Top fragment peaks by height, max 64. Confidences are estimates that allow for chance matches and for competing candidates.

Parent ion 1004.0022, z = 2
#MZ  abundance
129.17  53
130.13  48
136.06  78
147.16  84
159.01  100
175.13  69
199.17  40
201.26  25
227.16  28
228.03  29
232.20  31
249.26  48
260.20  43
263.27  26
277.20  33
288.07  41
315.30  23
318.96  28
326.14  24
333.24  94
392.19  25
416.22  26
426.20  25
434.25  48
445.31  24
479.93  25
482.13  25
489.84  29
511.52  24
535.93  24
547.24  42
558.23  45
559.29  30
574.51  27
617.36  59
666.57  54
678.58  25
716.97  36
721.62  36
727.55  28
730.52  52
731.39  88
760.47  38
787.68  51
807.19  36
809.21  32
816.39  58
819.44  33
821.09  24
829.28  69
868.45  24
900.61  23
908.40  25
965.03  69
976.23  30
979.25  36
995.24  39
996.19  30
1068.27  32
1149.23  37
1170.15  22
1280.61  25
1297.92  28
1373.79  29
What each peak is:
y1 +K: 147.16
y2 +W: 333.24
y3 +T: 434.25
y4 +L: 547.24
b2 +YL: 277.20
b3 +D: 392.19
b11²⁺: 666.57
y1-H2O: 129.17
y2-H2O: 315.30
y3-H2O: 416.22
a2: 249.26
precursor-H2O²⁺: 995.24
imm W: 159.01
Plausible peptides:
  YLDFEHDGRVVELTWK: good
Modifications: none | Chemical formula: C93H135N23O27 | Monoisotopic mass: 2005.9898 Da | Precursor error: +0.0 ppm | Share of listed intensity explained: 26% | Backbone bonds with an ion: 7 of 15 | Precursor neutral mass: 2005.990 Da

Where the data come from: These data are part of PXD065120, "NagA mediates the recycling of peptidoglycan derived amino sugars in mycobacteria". Sample species: Mycolicibacterium smegmatis. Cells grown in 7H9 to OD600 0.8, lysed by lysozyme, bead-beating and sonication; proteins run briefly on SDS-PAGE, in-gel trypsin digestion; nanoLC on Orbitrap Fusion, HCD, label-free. The sample: material: whole cells; medium: Middlebrook 7H9; time: mid-exponential phase (OD600 0.8); genotype: wild type. Proteolysis was carried out with trypsin. Spectrometer: Orbitrap Fusion. Fragments were measured at unit resolution, so match them within 0.5 m/z.